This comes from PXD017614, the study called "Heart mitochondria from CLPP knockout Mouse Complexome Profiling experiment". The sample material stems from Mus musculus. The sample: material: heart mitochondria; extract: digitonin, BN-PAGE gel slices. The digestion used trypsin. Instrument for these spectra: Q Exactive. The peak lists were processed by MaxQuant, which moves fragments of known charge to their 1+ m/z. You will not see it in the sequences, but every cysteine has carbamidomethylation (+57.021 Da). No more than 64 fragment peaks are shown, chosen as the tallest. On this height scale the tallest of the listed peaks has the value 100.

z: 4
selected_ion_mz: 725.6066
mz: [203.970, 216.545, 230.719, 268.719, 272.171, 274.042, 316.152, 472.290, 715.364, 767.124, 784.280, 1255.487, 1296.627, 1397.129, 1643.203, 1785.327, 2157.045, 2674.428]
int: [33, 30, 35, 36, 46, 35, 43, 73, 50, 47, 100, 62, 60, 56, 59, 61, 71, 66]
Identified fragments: 272.171 = y2, 472.290 = y4, 715.364 = y6, 1296.627 = y11-CH4SO
Sequence: SAVSGPAEYLQHSIVPTM[Oxidation]HYQDSLPR (weak, 50%)